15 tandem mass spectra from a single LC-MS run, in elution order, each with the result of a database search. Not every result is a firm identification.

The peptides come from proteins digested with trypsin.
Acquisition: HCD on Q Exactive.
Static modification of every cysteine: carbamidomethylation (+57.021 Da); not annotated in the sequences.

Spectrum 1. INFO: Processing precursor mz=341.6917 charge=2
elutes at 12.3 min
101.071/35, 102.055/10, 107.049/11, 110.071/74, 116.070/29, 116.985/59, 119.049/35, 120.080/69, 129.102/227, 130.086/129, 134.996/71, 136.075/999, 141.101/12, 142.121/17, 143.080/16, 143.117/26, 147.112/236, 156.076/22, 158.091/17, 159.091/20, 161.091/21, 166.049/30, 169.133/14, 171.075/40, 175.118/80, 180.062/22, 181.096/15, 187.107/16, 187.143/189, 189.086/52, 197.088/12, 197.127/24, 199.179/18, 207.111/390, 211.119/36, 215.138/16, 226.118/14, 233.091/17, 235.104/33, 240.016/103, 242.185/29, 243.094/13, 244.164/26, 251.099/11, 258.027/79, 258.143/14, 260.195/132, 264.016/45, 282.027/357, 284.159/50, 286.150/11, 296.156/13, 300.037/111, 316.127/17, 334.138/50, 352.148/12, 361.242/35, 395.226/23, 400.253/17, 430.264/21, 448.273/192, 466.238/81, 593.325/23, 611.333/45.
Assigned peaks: no assignments
Possible sequences: unidentified

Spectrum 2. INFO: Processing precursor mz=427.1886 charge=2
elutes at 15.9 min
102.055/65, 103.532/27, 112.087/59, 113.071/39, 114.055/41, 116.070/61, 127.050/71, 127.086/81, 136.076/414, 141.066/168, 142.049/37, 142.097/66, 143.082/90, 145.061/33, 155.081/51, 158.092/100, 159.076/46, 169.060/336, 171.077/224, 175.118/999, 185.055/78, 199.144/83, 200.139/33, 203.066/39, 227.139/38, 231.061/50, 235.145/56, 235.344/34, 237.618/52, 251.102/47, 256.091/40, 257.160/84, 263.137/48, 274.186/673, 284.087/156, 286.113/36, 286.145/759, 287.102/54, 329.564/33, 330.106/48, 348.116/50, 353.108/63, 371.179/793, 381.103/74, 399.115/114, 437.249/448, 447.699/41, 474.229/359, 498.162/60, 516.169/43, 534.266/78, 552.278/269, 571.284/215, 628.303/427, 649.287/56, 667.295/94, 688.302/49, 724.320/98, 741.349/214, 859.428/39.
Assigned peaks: 175.118 is y1 | 274.186 is y2 | 437.249 is y3 | 136.076 is imm. Y | 169.060 is b2-H2O | 552.278 is y4 | 284.087 is b3-H2O | 399.115 is b4-H2O | 158.092 is y1-NH3 | 724.320 is y6 | 667.295 is y5 | 257.160 is y2-NH3 | 534.266 is y4-H2O | 102.055 is a1 | 112.087 is imm. R-NH3 | 649.287 is y5-H2O | 235.145 is internal YV-CO | 231.061 is internal DD | 263.137 is internal YV | 159.076 is a2 | 203.066 is internal DD-CO
Possible sequences: {"EGDDYVR": 0.99}

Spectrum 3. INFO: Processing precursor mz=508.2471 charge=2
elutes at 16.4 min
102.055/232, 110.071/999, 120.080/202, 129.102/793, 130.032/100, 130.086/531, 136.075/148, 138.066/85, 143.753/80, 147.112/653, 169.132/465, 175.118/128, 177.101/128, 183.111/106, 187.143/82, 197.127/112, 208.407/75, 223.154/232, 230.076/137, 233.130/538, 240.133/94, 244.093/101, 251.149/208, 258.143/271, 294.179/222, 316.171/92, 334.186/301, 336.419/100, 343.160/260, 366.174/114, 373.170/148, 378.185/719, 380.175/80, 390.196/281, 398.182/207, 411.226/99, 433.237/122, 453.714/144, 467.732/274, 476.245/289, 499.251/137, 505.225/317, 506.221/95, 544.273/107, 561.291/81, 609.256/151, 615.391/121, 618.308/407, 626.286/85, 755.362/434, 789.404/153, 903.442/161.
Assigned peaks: 110.071 is imm. H | 129.102 is y1-H2O | 378.185 is y6^2 | 147.112 is y1 | 233.130 is a2 | 130.086 is y1-NH3 | 755.362 is y6 | 618.308 is y5 | 505.225 is y4 | 334.186 is b3-CH4SO | 476.245 is prec-CH4SO^2 | 390.196 is y3 | 258.143 is y2-H2O | 343.160 is internal LDN | 102.055 is imm. E | 223.154 is internal LH-CO | 251.149 is internal LH | 398.182 is b3 | 373.170 is y3-NH3 | 230.076 is internal DN | 366.174 is internal HLD | 197.127 is b2-CH4SO | 244.093 is internal NE | 626.286 is b5 | 380.175 is b3-H2O
Possible sequences: {"M(ox)LHLDNEK": 0.90}

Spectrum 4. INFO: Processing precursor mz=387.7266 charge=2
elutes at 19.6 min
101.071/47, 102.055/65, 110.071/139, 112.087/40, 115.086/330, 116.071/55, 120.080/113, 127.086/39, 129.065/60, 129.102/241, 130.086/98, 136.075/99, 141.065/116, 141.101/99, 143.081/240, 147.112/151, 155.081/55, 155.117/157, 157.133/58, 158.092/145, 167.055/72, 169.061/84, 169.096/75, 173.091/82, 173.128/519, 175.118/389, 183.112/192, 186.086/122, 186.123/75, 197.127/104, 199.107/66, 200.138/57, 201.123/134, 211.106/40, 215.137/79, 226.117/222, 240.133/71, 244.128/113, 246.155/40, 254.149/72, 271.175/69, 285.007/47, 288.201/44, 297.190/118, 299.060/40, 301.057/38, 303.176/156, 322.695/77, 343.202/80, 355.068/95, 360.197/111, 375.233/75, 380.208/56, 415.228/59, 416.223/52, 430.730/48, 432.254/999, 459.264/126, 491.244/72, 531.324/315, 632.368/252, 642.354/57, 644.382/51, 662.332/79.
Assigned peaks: 432.254 is y4 | 175.118 is y1 | 115.086 is a2 | 632.368 is y6 | 143.081 is b2 | 158.092 is y1-NH3 | 375.233 is y3 | 271.175 is y2-NH3 | 415.228 is y4-NH3 | 288.201 is y2 | 112.087 is imm. R-NH3
Possible sequences: {"AASIGSIR": 0.80}

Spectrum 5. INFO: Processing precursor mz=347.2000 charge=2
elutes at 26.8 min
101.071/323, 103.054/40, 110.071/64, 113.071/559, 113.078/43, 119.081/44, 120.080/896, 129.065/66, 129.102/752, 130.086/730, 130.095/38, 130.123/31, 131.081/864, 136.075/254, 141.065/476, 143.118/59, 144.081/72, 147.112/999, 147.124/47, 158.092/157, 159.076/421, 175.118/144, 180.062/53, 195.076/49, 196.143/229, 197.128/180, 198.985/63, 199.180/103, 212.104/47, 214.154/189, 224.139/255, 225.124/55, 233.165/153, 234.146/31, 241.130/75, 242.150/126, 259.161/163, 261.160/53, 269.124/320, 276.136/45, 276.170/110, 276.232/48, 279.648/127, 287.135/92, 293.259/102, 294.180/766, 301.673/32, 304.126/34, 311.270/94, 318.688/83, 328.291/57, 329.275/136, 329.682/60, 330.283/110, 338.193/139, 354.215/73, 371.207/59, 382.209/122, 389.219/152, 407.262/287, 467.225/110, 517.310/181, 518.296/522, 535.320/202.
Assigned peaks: 147.112 is y1 | 120.080 is imm. F | 131.081 is a2 | 294.180 is y2 | 129.102 is y1-H2O | 130.086 is y1-NH3 | 518.296 is y5-NH3 | 141.065 is b2-H2O | 159.076 is b2 | 101.071 is internal AG-CO | 269.124 is b4-H2O | 407.262 is y3 | 535.320 is y5 | 233.165 is internal IF-CO | 389.219 is internal AGIF | 338.193 is prec-H2O^2 | 242.150 is internal AGI | 382.209 is b5-H2O | 276.170 is y2-H2O | 287.135 is b4 | 129.065 is internal AG | 261.160 is internal IF | 212.104 is b3-H2O
Possible sequences: {"SAAGIFK": 0.25}

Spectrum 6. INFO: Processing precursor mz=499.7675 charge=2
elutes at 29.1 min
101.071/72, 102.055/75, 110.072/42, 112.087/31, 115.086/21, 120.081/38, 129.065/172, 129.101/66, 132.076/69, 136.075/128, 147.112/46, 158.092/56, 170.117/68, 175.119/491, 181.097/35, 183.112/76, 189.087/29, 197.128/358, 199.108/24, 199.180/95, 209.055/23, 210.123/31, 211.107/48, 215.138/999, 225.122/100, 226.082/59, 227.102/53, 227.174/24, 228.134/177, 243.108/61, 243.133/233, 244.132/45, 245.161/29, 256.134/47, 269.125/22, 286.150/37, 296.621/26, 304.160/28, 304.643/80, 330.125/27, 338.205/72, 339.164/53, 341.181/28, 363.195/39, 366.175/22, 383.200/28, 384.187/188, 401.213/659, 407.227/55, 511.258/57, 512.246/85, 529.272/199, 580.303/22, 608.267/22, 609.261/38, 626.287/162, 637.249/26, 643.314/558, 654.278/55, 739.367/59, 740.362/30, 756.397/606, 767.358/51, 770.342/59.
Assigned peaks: 215.138 is a2 | 401.213 is y3 | 756.397 is y6 | 643.314 is y5 | 175.119 is y1 | 243.133 is b2 | 529.272 is y4 | 384.187 is y3-NH3 | 228.134 is internal LN | 626.287 is y5-NH3 | 225.122 is b2-H2O | 199.180 is internal IL-CO | 512.246 is y4-NH3 | 102.055 is a1 | 338.205 is b3-H2O | 101.071 is imm. Q | 243.108 is internal NQ | 739.367 is y6-NH3 | 511.258 is y4-H2O | 158.092 is y1-NH3 | 227.102 is internal PE | 256.134 is y4-H2O^2 | 286.150 is y2-H2O | 112.087 is imm. R-NH3 | 383.200 is y3-H2O | 304.160 is y2 | 199.108 is internal PE-CO | 227.174 is internal IL | 580.303 is b5-H2O
Possible sequences: {"EILNQPER": 0.99}

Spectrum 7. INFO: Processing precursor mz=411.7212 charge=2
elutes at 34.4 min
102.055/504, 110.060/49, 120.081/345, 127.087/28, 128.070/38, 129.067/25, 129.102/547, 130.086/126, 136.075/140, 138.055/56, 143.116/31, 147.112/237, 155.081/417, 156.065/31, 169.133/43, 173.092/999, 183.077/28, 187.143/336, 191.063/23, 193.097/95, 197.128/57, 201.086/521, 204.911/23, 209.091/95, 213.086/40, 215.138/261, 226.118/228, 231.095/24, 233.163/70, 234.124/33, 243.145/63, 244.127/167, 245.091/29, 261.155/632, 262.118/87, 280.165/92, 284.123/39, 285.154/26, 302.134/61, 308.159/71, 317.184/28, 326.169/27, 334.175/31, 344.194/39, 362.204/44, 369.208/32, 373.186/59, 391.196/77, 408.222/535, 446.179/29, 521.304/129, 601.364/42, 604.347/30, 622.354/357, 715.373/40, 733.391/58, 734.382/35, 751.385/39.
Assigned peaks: no assignments
Possible sequences: unidentified

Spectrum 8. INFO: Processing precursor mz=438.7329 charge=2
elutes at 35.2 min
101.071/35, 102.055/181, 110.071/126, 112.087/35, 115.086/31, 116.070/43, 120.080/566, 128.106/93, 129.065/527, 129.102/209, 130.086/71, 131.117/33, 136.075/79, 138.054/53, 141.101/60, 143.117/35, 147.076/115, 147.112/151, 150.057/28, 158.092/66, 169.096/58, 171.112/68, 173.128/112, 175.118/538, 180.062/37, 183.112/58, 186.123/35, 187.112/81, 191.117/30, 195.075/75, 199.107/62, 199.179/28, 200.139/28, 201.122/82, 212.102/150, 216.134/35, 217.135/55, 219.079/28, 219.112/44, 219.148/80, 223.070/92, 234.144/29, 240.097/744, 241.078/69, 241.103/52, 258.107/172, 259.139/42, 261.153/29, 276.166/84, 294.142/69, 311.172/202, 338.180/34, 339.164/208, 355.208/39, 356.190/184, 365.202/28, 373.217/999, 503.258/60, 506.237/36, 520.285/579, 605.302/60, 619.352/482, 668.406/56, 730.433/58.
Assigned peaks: 373.217 is y3 | 240.097 is b2-H2O | 520.285 is y4 | 120.080 is imm. F | 175.118 is y1 | 619.352 is y5 | 339.164 is b3-H2O | 356.190 is y3-NH3 | 102.055 is a1 | 258.107 is b2 | 276.166 is y2 | 241.078 is b2-NH3 | 171.112 is internal PT-CO | 158.092 is y1-NH3 | 199.107 is internal PT | 503.258 is y4-NH3 | 259.139 is y2-NH3 | 355.208 is y3-H2O | 112.087 is imm. R-NH3 | 101.071 is imm. Q | 365.202 is y6-H2O^2
Possible sequences: {"EQVFPTR": 0.90}

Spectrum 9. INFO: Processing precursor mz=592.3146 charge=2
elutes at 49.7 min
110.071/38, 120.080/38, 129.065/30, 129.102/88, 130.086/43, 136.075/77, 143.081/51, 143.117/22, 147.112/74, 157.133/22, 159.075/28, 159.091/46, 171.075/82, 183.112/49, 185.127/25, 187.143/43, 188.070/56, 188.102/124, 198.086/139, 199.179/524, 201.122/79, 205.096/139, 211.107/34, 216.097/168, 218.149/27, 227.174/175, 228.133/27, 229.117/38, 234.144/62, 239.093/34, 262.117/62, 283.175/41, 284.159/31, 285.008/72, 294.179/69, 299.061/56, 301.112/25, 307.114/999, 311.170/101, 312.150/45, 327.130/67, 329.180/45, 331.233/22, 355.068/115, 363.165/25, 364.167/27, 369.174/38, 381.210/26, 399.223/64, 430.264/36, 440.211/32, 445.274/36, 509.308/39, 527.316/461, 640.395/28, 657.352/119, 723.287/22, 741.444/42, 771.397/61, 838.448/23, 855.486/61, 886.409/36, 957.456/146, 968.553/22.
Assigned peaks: 199.179 is a2 | 227.174 is b2 | 957.456 is y9 | 657.352 is y6 | 129.102 is y1-H2O | 201.122 is y2-NH3 | 147.112 is y1 | 327.130 is internal DNP | 771.397 is y7 | 329.180 is y6^2 | 130.086 is y1-NH3 | 445.274 is y4 | 440.211 is internal PDNL | 218.149 is y2 | 301.112 is internal ADN | 331.233 is y3
Possible sequences: {"LIADNPDNLAK": 0.98}

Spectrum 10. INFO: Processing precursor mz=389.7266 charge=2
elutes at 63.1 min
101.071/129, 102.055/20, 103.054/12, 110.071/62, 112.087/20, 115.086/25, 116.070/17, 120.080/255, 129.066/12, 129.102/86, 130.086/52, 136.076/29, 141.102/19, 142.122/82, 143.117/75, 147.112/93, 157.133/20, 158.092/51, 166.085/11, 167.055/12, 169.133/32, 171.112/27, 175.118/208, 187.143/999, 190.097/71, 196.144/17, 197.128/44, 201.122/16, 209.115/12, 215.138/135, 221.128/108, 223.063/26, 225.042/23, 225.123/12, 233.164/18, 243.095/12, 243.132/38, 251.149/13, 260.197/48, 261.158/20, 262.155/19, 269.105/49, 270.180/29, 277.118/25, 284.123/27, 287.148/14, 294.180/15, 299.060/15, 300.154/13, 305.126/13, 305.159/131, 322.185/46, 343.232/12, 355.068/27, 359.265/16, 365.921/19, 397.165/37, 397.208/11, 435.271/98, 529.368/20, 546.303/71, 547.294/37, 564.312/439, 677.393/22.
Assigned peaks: 187.143 is a2 | 564.312 is y5 | 120.080 is imm. F | 215.138 is b2 | 147.112 is y1 | 129.102 is y1-H2O | 143.117 is internal IG-CO | 130.086 is y1-NH3 | 197.128 is b2-H2O | 270.180 is internal IGV | 171.112 is internal IG | 677.393 is y6 | 261.158 is y2
Possible sequences: {"TIGVFNK": 0.35}

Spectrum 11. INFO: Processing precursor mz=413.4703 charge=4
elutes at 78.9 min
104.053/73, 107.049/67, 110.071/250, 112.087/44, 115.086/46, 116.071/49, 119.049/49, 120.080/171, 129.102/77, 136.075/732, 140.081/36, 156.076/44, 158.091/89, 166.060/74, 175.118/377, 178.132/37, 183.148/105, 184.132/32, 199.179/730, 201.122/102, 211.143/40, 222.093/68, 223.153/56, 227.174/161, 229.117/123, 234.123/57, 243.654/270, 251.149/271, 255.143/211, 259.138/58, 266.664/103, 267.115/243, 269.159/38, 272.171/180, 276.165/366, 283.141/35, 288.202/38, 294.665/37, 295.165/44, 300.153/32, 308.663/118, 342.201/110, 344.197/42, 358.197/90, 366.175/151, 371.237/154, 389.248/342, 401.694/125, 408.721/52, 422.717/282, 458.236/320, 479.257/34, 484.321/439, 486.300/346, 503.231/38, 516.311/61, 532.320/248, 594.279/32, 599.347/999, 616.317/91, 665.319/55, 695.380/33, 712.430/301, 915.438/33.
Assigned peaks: no assignments
Possible sequences: no reliable match

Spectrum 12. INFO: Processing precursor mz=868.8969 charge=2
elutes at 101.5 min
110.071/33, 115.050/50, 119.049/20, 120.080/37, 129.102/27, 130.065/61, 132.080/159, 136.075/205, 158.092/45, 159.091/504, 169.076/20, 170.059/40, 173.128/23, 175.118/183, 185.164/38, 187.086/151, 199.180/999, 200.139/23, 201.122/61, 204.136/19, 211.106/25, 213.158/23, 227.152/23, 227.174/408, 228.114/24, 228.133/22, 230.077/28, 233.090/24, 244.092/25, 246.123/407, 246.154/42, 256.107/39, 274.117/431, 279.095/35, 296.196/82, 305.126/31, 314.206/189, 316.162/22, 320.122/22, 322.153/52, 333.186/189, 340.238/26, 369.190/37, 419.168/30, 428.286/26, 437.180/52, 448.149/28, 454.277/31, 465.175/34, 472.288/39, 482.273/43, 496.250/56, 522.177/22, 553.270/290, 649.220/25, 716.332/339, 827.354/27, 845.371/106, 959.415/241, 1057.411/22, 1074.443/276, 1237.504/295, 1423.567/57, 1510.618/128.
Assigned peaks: no assignments
Possible sequences: unassigned

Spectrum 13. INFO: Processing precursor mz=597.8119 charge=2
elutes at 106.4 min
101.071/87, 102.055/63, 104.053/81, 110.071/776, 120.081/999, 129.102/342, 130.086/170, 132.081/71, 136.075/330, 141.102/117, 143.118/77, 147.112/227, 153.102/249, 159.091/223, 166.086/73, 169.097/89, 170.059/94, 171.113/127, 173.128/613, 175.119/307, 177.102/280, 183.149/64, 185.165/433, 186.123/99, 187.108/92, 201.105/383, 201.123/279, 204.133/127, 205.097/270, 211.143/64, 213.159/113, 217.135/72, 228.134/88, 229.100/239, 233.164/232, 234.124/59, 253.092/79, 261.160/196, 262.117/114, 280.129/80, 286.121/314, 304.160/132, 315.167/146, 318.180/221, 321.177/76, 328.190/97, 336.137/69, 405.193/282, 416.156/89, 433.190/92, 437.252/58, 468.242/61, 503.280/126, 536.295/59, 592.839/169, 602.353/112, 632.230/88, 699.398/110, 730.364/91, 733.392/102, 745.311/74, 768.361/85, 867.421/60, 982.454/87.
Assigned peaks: 120.081 is imm. F | 173.128 is a2 | 129.102 is y1-H2O | 201.123 is b2 | 147.112 is y1 | 130.086 is y1-NH3 | 315.167 is b3 | 204.133 is y2 | 503.280 is y5 | 602.353 is y6 | 733.392 is y7 | 186.123 is y2-H2O | 187.108 is y2-NH3 | 104.053 is imm. M | 102.055 is imm. E
Possible sequences: {"SLNFMVGLEGK": 0.98}

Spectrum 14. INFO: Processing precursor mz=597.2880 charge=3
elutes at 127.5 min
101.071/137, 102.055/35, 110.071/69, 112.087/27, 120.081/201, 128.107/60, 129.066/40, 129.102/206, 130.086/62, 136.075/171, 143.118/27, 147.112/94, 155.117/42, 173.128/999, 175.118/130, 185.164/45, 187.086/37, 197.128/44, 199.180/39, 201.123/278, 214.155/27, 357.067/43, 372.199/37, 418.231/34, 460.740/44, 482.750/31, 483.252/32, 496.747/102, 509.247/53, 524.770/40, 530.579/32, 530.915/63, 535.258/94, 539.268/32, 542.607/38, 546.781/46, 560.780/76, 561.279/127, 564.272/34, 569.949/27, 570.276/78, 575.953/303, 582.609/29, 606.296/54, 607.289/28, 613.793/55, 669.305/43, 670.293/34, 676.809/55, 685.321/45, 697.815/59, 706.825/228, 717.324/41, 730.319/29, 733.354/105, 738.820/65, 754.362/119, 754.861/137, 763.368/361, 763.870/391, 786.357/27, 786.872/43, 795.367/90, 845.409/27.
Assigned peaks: no assignments
Possible sequences: unassigned

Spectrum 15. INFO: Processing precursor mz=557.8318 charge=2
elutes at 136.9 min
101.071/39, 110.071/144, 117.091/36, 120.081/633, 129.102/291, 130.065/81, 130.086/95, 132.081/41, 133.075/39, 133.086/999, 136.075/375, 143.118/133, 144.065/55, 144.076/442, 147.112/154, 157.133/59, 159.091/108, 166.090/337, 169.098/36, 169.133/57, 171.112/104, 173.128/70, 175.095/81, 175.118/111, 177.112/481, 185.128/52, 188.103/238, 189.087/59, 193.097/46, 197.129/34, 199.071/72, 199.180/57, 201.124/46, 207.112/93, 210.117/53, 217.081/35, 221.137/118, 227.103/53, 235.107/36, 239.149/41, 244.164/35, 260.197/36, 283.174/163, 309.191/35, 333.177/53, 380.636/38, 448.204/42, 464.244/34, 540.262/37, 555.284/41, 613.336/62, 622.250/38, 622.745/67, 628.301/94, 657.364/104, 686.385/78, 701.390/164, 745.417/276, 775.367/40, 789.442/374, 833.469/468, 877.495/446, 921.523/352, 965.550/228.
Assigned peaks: no assignments
Possible sequences: not identified